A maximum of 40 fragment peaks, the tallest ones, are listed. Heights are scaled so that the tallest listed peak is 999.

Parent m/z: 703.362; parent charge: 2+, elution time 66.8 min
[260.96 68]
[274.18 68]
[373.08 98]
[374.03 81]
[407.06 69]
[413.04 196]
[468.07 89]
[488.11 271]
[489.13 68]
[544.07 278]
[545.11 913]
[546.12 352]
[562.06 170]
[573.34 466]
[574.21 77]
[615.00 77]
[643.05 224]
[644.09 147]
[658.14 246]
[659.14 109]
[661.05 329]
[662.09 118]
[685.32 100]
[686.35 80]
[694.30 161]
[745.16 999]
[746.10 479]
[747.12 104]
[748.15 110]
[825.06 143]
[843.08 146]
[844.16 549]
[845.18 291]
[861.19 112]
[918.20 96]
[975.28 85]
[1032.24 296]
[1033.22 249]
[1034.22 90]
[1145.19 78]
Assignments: 260.96 b2, 373.08 y3, 413.04 b4-H2O, 488.11 y4, 489.13 y4 13C, 544.07 b5-H2O, 545.11 y5, 546.12 y5 13C, 562.06 b5, 573.34 y11^2+, 643.05 b6-H2O, 658.14 y6, 659.14 y6 13C, 661.05 b6, 662.09 b6 13C, 694.30 p-H2O^2+, 745.16 y7, 746.10 y7 13C, 748.15 b7, 844.16 y8, 845.18 y8 13C, 861.19 b8, 918.20 b9, 975.28 y9, 1032.24 y10
Peptide: EMIGMVSIGDVVR
Match confidence: 99%
Also possible: n/a
PTMs: none; Formula: C59H104N16O19S2; Share of listed intensity explained: 82%; Measured neutral mass: 1404.709 Da

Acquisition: The proteins were cleaved with trypsin. Fragmentation used: CID. Fragments were measured at unit resolution, so match them within 0.5 m/z.